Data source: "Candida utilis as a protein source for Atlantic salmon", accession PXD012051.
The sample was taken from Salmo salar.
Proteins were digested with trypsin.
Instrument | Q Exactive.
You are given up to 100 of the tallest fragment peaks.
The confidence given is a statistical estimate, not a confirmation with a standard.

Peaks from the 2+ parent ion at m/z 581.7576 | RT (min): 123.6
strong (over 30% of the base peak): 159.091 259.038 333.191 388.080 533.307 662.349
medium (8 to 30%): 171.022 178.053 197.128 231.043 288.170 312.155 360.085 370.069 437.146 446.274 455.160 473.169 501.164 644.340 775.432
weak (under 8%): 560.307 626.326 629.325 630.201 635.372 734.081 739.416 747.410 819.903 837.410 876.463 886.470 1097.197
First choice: C(pyrocam)DELESLWK
Chance of being right: 0.75
Lower-ranked matches: something else - 0.25
Assignments: 333.191 is y2; 446.274 is y3; 533.307 is y4; 662.349 is y5; 775.432 is y6; 259.038 is b2; 388.080 is b3; 501.164 is b4; 630.201 is b5; 644.340 is y5-H2O; 886.470 is y7-H2O; 370.069 is b3-H2O; 231.043 is a2; 360.085 is a3; 473.169 is a4; 159.091 is immonium W